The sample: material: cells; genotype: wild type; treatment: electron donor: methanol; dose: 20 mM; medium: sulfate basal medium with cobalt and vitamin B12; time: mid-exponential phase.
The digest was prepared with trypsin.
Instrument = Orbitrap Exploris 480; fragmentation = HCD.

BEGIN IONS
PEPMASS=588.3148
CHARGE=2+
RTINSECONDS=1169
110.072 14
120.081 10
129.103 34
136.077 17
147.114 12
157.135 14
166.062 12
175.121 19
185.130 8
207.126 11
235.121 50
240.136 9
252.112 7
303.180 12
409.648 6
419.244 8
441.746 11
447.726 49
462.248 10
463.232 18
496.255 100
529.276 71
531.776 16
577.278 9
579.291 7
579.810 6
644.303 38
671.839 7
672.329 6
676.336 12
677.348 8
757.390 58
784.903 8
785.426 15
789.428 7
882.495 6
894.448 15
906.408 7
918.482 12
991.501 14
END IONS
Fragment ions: H immonium (110.072), a2+ (157.135), y1+ (175.121), b2+ (185.130), internal-PH-CO (207.126), internal-PH (235.121), y3+ (303.180), b4+ (419.244), y8++ (447.726), internal-PHID (463.232), y9++ (496.255), y5+ (529.276), y10++ (531.776), y6+ (644.303), y7+ (757.390), y8+ (894.448), y9+ (991.501)
Best candidate: IAPHIDPEAGR
Certainty: 99%
Mods: none
Calculated monoisotopic mass: 1174.6095 Da
Mass error: +4.7 ppm
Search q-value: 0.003
Protein match: AmmeMemoRadiSam system protein B (amrB, A0A4P6HHY8)
Location: 154-164
Neutral mass: 1174.615 Da
Cleavage: one end was not made by the enzyme
Order not shown by the fragments: P7-E8, A9-G10